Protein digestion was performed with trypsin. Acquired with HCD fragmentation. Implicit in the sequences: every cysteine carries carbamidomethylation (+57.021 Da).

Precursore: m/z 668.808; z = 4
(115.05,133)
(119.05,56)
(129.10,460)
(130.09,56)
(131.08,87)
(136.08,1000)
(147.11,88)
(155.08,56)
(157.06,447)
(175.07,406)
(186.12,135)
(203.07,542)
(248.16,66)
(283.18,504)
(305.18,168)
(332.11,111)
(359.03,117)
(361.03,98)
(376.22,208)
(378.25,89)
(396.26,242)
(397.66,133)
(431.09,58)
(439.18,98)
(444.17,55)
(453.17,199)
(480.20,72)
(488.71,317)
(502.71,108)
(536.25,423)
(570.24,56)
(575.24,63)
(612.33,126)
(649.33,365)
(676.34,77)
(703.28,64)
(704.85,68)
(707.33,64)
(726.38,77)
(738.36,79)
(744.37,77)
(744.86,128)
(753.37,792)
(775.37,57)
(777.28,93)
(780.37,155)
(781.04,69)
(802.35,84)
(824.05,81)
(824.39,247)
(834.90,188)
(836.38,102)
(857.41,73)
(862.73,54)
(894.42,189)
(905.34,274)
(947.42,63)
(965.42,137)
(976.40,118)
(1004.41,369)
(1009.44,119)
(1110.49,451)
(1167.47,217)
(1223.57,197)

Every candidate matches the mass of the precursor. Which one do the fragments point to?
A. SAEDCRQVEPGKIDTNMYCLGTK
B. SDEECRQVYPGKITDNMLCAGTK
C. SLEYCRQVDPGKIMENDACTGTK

Selected: B, SDEECRQVYPGKITDNMLCAGTK. Looking at matched b and y ions, we get 3 for A, 25 for B and 3 for C.

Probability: 99%
Marked peaks: y1 = 147.11 | y2 = 248.16 | y3 = 305.18 | y4 = 376.22 | y5 = 536.25 | y6 = 649.33 | y7 = 780.37 | y8 = 894.42 | y9 = 1009.44 | y10 = 1110.49 | y11 = 1223.57 | y12^2+ = 676.34 | y13^2+ = 704.85 | y14^2+ = 753.37 | y15^2+ = 834.90 | y20^3+ = 781.04 | y21^3+ = 824.05 | b2 = 203.07 | b3 = 332.11 | b6 = 777.28 | b7 = 905.34 | b7^2+ = 453.17 | b8 = 1004.41 | b8^2+ = 502.71 | b9 = 1167.47 | y1-H2O = 129.10 | y1-NH3 = 130.09 | y14-H2O^2+ = 744.37 | y14-NH3^2+ = 744.86 | b7-H2O^2+ = 444.17 | b9-H2O^2+ = 575.24 | a2 = 175.07 | PG internal = 155.08 | GK internal = 186.12 | PGK internal = 283.18 | PGKI internal = 396.26 | PGKITD internal = 612.33 | imm. Y = 136.08